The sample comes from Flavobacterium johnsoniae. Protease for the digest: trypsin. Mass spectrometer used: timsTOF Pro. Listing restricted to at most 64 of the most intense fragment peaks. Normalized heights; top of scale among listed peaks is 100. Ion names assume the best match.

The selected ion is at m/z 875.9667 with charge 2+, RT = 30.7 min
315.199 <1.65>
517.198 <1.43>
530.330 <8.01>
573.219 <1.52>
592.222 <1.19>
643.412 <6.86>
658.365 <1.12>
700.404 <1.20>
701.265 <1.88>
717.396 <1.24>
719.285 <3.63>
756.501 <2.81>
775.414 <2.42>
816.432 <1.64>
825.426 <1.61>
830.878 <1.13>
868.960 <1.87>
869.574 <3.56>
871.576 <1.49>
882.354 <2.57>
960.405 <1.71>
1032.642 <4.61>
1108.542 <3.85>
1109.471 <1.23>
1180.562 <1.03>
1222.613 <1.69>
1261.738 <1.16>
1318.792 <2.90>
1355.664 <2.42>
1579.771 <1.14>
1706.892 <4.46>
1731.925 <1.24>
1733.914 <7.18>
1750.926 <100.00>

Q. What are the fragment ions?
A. 315.199: y3 +PAK, 530.330: y5 +SK, 643.412: y6 +I, 756.501: y7 +L, 869.574: y8 +L, 1032.642: y9 +Y, 1261.738: y11 +TQ, 1318.792: y12 +G, 717.396: y13++ +D, 825.426: y15++ +TD, 719.285: b7, 882.354: b8 +Y, 816.432: y15-H2O++, 573.219: b6-H2O, 701.265: b7-H2O, 1750.926: p

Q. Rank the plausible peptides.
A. TTDDGTQYLLISKPAK
How sure: very high

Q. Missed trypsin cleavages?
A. Zero.